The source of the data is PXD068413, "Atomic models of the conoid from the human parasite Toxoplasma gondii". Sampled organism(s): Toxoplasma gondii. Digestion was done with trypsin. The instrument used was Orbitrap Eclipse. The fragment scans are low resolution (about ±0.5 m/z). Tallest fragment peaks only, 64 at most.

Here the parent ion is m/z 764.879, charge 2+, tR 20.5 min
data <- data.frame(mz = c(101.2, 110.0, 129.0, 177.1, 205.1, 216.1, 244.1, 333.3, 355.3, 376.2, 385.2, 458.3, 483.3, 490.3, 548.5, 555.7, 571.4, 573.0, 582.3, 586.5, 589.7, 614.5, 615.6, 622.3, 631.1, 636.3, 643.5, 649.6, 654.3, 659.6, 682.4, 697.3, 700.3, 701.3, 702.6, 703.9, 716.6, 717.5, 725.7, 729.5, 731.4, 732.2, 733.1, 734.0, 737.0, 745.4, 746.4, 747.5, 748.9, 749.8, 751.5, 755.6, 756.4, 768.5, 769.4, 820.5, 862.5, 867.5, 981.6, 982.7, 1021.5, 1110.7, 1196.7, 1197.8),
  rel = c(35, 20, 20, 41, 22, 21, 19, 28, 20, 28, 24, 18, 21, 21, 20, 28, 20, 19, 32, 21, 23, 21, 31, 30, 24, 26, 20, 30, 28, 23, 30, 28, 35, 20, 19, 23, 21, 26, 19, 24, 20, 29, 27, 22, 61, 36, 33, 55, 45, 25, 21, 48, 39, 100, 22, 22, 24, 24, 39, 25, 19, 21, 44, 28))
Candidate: GFQSQNVADVQAHK
Confidence: near certain
Competing matches: none
Modified residues: none | Calculated mass: 1527.7430 Da | Intensity explained: 31% | Bonds covered: 9 of 13 | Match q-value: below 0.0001 | Protein's organism: Toxoplasma gondii | Measured neutral mass: 1527.743 Da | Residues the ladder does not order: G1-F2, S4-Q5, A12-K14
Annotation:
ion	m/z
y3	355.3
y4	483.3
y5	582.3
y6	697.3
y7	768.5
y8	867.5
y9	981.6
y11	1196.7
b2	205.1
b3	333.3
y7-17	751.5
a2	177.1
precursor-18^2	755.6
imm. H	110.0
y7 iso1	769.4
y9 iso1	982.7
y11 iso1	1197.8